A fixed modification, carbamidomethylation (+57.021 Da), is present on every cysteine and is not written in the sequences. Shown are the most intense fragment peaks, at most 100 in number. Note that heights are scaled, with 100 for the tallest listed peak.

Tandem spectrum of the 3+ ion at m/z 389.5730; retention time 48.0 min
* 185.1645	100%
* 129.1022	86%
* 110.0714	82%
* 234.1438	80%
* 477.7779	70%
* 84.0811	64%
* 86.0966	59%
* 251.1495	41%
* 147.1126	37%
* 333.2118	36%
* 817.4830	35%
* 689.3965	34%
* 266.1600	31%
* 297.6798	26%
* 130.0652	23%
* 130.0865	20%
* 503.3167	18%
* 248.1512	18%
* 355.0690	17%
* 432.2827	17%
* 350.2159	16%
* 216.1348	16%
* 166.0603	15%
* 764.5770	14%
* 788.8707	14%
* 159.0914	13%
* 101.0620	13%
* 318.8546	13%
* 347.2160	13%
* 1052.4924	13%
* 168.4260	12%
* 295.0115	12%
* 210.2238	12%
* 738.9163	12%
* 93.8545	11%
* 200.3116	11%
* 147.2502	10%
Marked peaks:
| m/z | ion |
|---|---|
| 147.1126 | y1 |
| 234.1438 | y2 |
| 333.2118 | y3 |
| 432.2827 | y4 |
| 503.3167 | y5 |
| 689.3965 | y6 |
| 817.4830 | y7 |
| 477.7779 | y8^2 |
| 318.8546 | y8^3 |
| 350.2159 | b3 |
| 129.1022 | y1-H2O |
| 130.0865 | y1-NH3 |
| 216.1348 | y2-H2O |
| 185.1645 | a2 |
| 251.1495 | internal-LH |
| 266.1600 | internal-HK |
| 84.0811 | imm K-NH3 |
| 86.0966 | imm L/I |
| 110.0714 | imm H |
| 159.0914 | imm W |
Putative peptide: VLHKWAVVSK
Confidence: 99%
Next best: none
PTMs: none; Theoretical neutral mass: 1165.6972 Da; Error: +0.0 ppm; Observed mass: 1165.697 Da; Order taken from the database: V1-L2

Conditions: The study's record names Leishmania tarentolae and Trypanosoma cruzi cruzi. The digestion used trypsin. The mass spectrometer was Q Exactive.